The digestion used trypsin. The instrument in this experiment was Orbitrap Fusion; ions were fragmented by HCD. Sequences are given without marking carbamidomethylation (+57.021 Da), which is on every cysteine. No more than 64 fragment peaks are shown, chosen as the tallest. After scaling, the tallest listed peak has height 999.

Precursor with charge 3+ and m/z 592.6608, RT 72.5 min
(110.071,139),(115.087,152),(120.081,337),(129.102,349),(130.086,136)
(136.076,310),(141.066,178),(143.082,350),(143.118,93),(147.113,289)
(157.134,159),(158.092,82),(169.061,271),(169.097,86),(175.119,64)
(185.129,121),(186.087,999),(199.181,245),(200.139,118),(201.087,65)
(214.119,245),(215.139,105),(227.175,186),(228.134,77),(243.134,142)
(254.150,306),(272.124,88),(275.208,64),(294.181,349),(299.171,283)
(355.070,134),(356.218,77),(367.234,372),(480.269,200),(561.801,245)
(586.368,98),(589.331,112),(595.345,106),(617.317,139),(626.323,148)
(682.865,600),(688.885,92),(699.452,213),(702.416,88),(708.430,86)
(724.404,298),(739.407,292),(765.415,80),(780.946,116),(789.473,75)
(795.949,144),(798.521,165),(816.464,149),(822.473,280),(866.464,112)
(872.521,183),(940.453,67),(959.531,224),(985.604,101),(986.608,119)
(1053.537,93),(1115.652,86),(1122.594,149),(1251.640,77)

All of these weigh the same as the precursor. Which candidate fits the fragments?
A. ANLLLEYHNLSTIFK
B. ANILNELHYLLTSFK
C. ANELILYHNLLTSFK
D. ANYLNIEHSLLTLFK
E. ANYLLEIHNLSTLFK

Result: A, ANLLLEYHNLSTIFK. Count of matched b and y ions: 16 for A, 9 for B, 11 for C, 4 for D and 9 for E.

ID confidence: 99%
Fragment matches: {"imm(H)": 110.071, "imm(F)": 120.081, "y1-18": 129.102, "y1-17": 130.086, "imm(Y)": 136.076, "y1": 147.113, "a2": 158.092, "b2-17": 169.061, "b2": 186.087, "internal LL-28": 199.181, "internal NL-28": 200.139, "internal TI": 215.139, "internal LL": 227.175, "internal NL": 228.134, "internal LE": 243.134, "y2": 294.181, "b3": 299.171, "internal LLE": 356.218, "y8(2+)": 480.269, "y9(2+)": 561.801, "y5": 595.345, "y10-18(2+)": 617.317, "y10(2+)": 626.323, "y11(2+)": 682.865, "y6": 708.430, "y12(2+)": 739.407, "y13(2+)": 795.949, "y7": 822.473, "y8": 959.531, "y9": 1122.594, "y10": 1251.640}
Probably co-isolated: AAALANFELGLLAENKK [z=3] - b2 143.082, b3 214.119, y2 275.208, y5 589.331, y6 702.416, y8 872.521, y9 985.604